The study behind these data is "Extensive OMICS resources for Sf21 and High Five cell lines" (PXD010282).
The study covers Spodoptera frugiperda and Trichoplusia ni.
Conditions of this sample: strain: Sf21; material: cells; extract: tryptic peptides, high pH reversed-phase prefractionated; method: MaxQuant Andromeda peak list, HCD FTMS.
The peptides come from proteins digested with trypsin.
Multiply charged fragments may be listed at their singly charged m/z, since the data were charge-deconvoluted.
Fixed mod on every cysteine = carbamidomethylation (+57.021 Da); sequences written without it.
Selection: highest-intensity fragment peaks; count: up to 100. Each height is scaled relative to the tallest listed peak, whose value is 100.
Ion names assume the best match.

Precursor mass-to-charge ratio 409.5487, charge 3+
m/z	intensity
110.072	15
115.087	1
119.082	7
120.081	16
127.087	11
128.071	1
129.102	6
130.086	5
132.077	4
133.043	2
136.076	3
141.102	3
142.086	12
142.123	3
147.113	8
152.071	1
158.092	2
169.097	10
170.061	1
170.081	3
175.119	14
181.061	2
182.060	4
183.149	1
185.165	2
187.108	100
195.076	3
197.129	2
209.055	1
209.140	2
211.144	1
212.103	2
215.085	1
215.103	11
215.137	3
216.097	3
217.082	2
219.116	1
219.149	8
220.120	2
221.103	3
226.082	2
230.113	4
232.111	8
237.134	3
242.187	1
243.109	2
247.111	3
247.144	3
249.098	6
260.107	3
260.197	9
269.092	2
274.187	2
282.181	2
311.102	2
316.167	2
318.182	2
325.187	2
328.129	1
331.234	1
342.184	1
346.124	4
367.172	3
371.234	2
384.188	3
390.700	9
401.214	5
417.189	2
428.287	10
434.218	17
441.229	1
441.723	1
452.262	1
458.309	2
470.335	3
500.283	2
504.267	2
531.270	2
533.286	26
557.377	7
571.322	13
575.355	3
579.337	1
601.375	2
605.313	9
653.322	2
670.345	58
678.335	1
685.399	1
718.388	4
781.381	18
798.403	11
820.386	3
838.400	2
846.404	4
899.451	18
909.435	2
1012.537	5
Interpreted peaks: 110.072 (immonium H), 133.043 (immonium C(cam)), 158.092 (y1-NH3), 175.119 (y1), 187.108 (a2), 197.129 (internal IT-H2O), 209.140 (internal HV-CO), 212.103 (internal TQ-H2O), 215.103 (b2), 215.137 (internal IT), 230.113 (internal TQ), 232.111 (internal VC-CO), 237.134 (internal HV), 260.107 (internal VC), 274.187 (y2), 367.172 (internal TQH), 417.189 (y3-NH3), 434.218 (y3), 441.229 (y7-H2O++), 533.286 (y4), 653.322 (y5-NH3), 670.345 (y5), 781.381 (y6-NH3), 798.403 (y6), 899.451 (y7), 1012.537 (y8)
Peptide: DVITQHVCVR (confidence 99%)
Mods: only the fixed ones; Intensity explained: 55%; Backbone bonds with an ion: 8 of 9; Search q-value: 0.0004; Precursor neutral mass: 1225.624 Da; Residues the ladder does not order: D1-V2